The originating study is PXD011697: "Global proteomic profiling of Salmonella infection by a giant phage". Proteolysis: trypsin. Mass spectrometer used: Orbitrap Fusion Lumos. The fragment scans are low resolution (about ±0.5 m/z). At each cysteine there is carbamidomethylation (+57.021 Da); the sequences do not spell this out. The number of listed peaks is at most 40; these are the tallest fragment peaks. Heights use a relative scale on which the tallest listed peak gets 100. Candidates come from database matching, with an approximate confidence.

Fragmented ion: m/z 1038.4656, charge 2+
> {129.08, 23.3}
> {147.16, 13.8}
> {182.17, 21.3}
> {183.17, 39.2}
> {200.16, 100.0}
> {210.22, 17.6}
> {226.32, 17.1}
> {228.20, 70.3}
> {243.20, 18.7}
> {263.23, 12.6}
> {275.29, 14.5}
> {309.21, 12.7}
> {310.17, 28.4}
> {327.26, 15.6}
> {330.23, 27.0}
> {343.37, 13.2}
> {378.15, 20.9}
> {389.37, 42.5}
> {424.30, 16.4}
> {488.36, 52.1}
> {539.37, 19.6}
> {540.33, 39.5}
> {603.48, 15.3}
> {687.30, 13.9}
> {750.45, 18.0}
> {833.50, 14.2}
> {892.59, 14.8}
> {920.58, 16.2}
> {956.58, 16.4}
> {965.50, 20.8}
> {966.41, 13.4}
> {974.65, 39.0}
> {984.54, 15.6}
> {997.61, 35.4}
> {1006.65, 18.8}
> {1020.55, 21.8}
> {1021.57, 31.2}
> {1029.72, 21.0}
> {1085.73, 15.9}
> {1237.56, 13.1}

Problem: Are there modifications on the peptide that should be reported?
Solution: Yes. Modification(s): oxidation on M6 and oxidation on M12.

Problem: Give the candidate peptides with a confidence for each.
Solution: QVVDDM(+15.99)ATDTSM(+15.99)FDVNKK (confident)

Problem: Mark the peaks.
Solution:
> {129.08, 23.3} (y_1-H2O)
> {147.16, 13.8} (y_1)
> {182.17, 21.3} (unassigned)
> {183.17, 39.2} (unassigned)
> {200.16, 100.0} (a_2)
> {210.22, 17.6} (b_2-H2O)
> {226.32, 17.1} (unassigned)
> {228.20, 70.3} (b_2)
> {243.20, 18.7} (unassigned)
> {263.23, 12.6} (unassigned)
> {275.29, 14.5} (y_2)
> {309.21, 12.7} (b_3-H2O)
> {310.17, 28.4} (b_3-NH3)
> {327.26, 15.6} (b_3)
> {330.23, 27.0} (unassigned)
> {343.37, 13.2} (unassigned)
> {378.15, 20.9} (unassigned)
> {389.37, 42.5} (y_3)
> {424.30, 16.4} (b_4-H2O)
> {488.36, 52.1} (y_4)
> {539.37, 19.6} (b_5-H2O)
> {540.33, 39.5} (b_5-NH3)
> {603.48, 15.3} (y_5)
> {687.30, 13.9} (b_6-NH3)
> {750.45, 18.0} (y_6)
> {833.50, 14.2} (unassigned)
> {892.59, 14.8} (unassigned)
> {920.58, 16.2} (unassigned)
> {956.58, 16.4} (unassigned)
> {965.50, 20.8} (b_17++ or y_17-H2O++)
> {966.41, 13.4} (unassigned)
> {974.65, 39.0} (y_17++)
> {984.54, 15.6} (y_8)
> {997.61, 35.4} (unassigned)
> {1006.65, 18.8} (unassigned)
> {1020.55, 21.8} (unassigned)
> {1021.57, 31.2} (unassigned)
> {1029.72, 21.0} (precursor-H2O++)
> {1085.73, 15.9} (y_9)
> {1237.56, 13.1} (unassigned)